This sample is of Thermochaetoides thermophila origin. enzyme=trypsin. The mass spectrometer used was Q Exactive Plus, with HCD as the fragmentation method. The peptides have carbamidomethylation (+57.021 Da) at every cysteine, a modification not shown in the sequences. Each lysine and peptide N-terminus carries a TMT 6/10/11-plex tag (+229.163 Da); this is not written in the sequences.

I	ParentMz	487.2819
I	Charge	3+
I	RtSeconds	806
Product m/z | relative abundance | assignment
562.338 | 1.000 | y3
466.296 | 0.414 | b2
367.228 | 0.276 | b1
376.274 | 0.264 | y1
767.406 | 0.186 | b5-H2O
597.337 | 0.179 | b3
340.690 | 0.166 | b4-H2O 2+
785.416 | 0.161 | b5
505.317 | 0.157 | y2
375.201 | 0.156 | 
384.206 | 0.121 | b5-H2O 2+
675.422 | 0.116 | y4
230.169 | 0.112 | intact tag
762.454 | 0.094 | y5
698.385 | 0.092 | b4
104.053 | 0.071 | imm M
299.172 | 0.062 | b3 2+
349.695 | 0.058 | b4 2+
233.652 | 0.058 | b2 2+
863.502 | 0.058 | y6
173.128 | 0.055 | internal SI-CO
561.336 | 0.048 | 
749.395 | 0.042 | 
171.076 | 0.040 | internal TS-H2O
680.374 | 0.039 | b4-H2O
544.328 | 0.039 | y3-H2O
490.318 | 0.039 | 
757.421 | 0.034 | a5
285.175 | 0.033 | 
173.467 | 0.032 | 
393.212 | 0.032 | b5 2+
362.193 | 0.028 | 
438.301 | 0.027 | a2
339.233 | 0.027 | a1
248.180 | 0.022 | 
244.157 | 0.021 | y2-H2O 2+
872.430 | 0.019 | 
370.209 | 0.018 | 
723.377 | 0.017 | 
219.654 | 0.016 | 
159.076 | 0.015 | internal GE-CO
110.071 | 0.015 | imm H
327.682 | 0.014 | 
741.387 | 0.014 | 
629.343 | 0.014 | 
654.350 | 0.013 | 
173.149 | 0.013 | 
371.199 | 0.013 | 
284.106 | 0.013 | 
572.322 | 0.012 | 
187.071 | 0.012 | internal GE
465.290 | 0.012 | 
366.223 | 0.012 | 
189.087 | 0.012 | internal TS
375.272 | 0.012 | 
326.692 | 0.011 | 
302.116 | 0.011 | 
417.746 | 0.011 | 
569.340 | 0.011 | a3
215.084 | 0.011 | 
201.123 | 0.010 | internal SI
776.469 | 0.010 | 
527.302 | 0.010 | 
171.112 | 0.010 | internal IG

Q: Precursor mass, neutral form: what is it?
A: 1458.824 Da [(m/z − 1.00728) × 3].

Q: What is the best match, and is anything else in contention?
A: HVMTSIGEK (99%)

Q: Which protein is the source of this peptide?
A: Calmodulin (CTHT_0067840, G0SGW8, Chaetomium thermophilum), residues 108 to 116.

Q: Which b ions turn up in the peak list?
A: b1, b2, b3, b4 and b5.

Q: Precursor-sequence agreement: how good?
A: theoretical_mz=487.2830; error=-2.2 ppm.